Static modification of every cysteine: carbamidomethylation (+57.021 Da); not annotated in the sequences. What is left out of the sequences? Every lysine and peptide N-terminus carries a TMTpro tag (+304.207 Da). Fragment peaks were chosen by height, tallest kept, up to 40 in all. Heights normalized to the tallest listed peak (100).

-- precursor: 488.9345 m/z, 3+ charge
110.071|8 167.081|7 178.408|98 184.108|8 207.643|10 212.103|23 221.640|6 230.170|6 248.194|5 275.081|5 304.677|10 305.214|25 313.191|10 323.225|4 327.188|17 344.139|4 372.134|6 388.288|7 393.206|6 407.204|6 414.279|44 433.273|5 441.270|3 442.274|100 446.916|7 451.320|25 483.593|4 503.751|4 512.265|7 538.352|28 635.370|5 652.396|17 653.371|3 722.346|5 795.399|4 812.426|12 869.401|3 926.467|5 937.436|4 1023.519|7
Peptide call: HPNCNSK 0.99
PTMs: only the fixed ones | Chemical formula: C49[13C]14H103N15[15N]4O18S | Calculated monoisotopic mass: 1463.7800 Da | Error: +1.1 ppm | Bond coverage: 6 of 6 | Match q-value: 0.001 | Organism: Homo sapiens | Measured neutral mass: 1463.782 Da
Fragment matches:
| m/z | ion |
|---|---|
| 110.071 | imm H |
| 184.108 | internal PN-CO |
| 212.103 | internal PN |
| 221.640 | b(1)++ |
| 275.081 | internal NC |
| 305.214 | cleaved tag |
| 327.188 | b(3)++ |
| 372.134 | internal PNC |
| 407.204 | b(4)++ |
| 414.279 | a(1)+ |
| 442.274 | b(1)+ |
| 451.320 | y(1)+ |
| 503.751 | y(6)-NH3++ |
| 512.265 | y(6)++ |
| 538.352 | y(2)+ |
| 652.396 | y(3)+ |
| 653.371 | b(3)+ |
| 812.426 | y(4)+ |
| 926.467 | y(5)+ |
| 1023.519 | y(6)+ |

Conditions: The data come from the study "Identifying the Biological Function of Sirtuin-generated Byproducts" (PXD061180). The sample comes from Homo sapiens. Experimental condition: strain: HCT116; material: cell lysate; extract: soluble fraction after 48-58 °C heat gradient; multiplexed treatments: water control, O-acetyl-ADP-ribose, ADP-ribose, nicotinamide, NAD, AMP (1 mM each). Protease: trypsin. For these measurements the instrument was Orbitrap Fusion Lumos and fragmentation was done by HCD.